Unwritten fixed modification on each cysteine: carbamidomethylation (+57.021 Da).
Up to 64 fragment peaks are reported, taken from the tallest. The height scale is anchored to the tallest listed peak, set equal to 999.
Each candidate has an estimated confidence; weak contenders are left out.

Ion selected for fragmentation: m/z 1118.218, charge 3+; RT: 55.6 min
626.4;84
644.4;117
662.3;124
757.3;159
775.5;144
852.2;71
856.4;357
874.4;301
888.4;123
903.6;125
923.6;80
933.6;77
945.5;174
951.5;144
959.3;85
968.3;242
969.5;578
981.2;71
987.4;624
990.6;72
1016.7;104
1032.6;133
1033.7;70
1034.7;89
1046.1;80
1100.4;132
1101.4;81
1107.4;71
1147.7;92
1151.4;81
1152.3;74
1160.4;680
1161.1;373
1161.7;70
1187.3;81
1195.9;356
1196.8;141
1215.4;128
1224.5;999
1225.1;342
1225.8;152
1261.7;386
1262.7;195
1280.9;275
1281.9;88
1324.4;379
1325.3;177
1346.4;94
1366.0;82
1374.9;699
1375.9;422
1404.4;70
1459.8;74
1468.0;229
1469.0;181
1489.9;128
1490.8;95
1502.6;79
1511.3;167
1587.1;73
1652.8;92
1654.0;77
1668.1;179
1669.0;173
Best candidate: LSAFWTSLGAPNRLADYDINDEQLDTIADK
Assignment confidence: very high, 99%
PTMs: none
Calculated monoisotopic mass: 3351.6259 Da
Share of listed intensity explained: 52%
Backbone bonds with an ion: 13 of 29
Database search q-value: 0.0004
Protein: Probable NADH-dependent butanol dehydrogenase 1 (yugJ, O05239)
Residues: 332-361
Protein's organism: Bacillus subtilis
Measured neutral mass: 3351.632 Da
Residues whose order the peaks leave open: L1-F4, W5-T6, S7-L8, P11-D16, D18-I19, D25-K30
Assignments:
y6 662.3
y7 775.5
y8 903.6
y9 1032.6
y10 1147.7
y11 1261.7
y13 1489.9
y14 1652.8
y20++ 1160.4
y21++ 1195.9
y22++ 1224.5
y24++ 1324.4
y26++ 1468.0
b10 1034.7
b21++ 1161.1
b22++ 1225.8
b24++ 1346.4
y6-H2O 644.4
b8-H2O 888.4
b9-H2O 945.5
b17-H2O++ 923.6
b18-H2O++ 981.2
y23++ or b23-H2O++ 1280.9
y25++ or y12 1374.9
y9 iso1 1033.7
y11 iso1 1262.7
y13 iso1 1490.8
y14 iso1 1654.0

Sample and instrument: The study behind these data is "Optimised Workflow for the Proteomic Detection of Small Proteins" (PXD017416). Taxon: Bacillus subtilis subsp. subtilis str. 168. The sample: strain: 168 trp+; material: cells (intracellular proteins); extract: Lys-C digest; method: LTQ Orbitrap Elite, CID. Fragmentation technique: CID. MS2 resolution: low (0.5 m/z tolerance).